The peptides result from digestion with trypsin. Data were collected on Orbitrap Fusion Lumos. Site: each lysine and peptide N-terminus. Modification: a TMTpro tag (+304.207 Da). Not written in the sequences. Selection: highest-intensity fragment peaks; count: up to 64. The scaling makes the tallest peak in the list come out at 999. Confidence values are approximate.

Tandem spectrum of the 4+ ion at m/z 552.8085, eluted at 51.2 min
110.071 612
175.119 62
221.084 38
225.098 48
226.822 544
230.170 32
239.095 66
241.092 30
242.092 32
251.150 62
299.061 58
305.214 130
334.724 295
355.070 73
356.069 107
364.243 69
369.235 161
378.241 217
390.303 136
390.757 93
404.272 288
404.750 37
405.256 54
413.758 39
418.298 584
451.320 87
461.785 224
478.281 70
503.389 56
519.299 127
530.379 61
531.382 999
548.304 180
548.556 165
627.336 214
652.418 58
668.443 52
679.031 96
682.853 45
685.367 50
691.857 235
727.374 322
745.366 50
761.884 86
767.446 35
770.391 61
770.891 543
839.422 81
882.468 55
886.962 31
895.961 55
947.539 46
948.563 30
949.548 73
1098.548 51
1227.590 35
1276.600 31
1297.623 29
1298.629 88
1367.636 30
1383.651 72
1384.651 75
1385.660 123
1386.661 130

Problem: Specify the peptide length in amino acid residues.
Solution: Length: 14 residues.

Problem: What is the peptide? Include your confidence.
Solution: ILHSAETDDDLKSR, near certain

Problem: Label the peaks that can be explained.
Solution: y1 at 175.119, y4^2 at 404.272, y5^2 at 461.785, y6^2 at 519.299, y8^2 at 627.336, y9^2 at 691.857, y10^2 at 727.374, y11^2 at 770.891, y12^2 at 839.422, y13^2 at 895.961, b1 at 418.298, b2 at 531.382, b3 at 668.443, b3^2 at 334.724, b4^2 at 378.241, b5^2 at 413.758, b6^2 at 478.281, y9-18^2 at 682.853, y11-18^2 at 761.884, y13-18^2 at 886.962, b4-18^2 at 369.235, b5-18^2 at 404.750, a1 at 390.303, a2 at 503.389, p-18^4 at 548.304, p-17^4 at 548.556, internal HS at 225.098, internal LH at 251.150, imm. H at 110.071, cleaved tag at 305.214

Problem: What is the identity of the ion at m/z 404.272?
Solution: m/z 404.272, ion y4^2, the last 4 residues (LKSR), charge 2+.

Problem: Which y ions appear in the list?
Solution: y1, y4, y5, y6, y8, y9, y10, y11, y12 and y13.

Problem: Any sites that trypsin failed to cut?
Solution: It contains 1, located after K12.

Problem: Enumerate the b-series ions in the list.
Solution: b1, b2, b3, b4, b5 and b6.